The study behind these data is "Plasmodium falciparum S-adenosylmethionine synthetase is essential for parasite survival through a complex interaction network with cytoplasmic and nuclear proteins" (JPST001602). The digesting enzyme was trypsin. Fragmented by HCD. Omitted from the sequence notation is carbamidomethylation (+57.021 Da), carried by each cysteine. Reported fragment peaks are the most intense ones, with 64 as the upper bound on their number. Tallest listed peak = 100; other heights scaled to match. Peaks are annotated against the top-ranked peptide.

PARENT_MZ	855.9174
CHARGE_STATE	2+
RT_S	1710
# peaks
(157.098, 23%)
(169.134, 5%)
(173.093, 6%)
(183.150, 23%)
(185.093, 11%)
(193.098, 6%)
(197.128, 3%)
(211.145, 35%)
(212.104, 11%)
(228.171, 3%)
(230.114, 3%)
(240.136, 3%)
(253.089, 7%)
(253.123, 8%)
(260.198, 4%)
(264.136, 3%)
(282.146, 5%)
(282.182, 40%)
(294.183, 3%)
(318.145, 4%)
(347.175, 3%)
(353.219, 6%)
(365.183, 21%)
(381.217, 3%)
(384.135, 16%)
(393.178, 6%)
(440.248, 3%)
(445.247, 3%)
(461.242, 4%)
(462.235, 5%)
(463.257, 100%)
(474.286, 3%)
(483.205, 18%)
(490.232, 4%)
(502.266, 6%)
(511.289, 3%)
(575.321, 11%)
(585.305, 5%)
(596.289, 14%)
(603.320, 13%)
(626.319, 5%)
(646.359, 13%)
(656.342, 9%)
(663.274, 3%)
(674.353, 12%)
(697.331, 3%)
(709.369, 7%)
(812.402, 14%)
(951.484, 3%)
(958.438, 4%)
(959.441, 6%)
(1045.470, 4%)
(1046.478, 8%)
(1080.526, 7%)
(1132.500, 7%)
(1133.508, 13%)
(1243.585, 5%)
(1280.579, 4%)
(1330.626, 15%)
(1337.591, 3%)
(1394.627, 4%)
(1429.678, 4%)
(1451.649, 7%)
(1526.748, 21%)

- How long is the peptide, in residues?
  A total of 15 residues.

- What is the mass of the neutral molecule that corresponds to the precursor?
  The expression (m/z − 1.00728) × 2 evaluates to 1709.820 Da.

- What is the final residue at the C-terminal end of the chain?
  Lysine, i.e. K.

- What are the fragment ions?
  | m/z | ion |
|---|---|
| 260.198 | y2 |
| 951.484 | y8 |
| 1080.526 | y9 |
| 1243.585 | y10 |
| 1330.626 | y11 |
| 1429.678 | y12 |
| 1526.748 | y13 |
| 812.402 | y14^2 |
| 185.093 | b2 |
| 282.146 | b3 |
| 381.217 | b4 |
| 1451.649 | b13 |
| 264.136 | b3-18 |
| 157.098 | a2 |
| 353.219 | a4 |
| 294.183 | PPV internal |

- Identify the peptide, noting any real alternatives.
  SPPVSYEANYEDVIK (prob. 0.99)